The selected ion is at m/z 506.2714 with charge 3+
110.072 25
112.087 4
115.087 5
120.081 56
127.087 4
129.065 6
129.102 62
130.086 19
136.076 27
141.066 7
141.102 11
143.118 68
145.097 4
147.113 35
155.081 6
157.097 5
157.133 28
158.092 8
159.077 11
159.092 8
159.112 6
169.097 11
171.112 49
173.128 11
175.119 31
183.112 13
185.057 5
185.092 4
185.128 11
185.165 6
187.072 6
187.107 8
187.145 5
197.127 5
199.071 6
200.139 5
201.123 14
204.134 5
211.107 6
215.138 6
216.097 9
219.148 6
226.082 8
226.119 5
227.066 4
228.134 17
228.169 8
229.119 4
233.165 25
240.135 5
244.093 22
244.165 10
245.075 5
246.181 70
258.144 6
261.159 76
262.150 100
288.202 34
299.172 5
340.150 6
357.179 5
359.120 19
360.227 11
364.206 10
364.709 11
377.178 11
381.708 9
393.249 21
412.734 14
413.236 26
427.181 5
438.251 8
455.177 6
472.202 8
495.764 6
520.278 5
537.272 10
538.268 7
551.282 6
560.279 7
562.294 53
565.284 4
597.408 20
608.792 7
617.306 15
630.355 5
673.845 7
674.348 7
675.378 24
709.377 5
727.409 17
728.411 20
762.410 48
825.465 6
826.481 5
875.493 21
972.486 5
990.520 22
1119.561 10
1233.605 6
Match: VALNEDLSIGKDSR
Certainty: very strong, 99%
Mods: none
Chemical formula: C63H109N19O24
Calculated mass: 1515.7893 Da
Precursor error: +2.0 ppm
Explained intensity: 37%
Bonds covered: 11 of 13
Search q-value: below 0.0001
Protein: MHD domain-containing protein (PTTT1_LOCUS54136, A0A8J9X9E1)
Organism: Phaeodactylum tricornutum
Order not shown by the fragments: V1-A2, G10-K11
Peak annotations: 112.087: imm(R-NH3), 143.118: a2, 158.092: y1-NH3, 171.112: b2, 175.119: y1, 240.135: SIG-H2O internal, 258.144: SIG internal, 262.150: y2, 299.172: ALN internal, 357.179: LNE internal, 359.120: NED internal, 377.178: y3, 381.708: y7²⁺, 438.251: y8²⁺, 472.202: LNED internal, 495.764: y9²⁺, 551.282: y10-H2O²⁺, 562.294: y5, 608.792: y11-NH3²⁺, 617.306: y11²⁺, 673.845: y12²⁺, 674.348: y12²⁺ M+1, 675.378: y6, 762.410: y7, 875.493: y8, 990.520: y9, 1119.561: y10, 1233.605: y11

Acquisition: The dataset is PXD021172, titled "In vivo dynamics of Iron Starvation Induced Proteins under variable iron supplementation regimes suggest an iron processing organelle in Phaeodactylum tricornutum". The biological material was derived from Phaeodactylum tricornutum. Sample conditions: material: cells. Proteins were digested with trypsin. Spectra from Q Exactive Plus.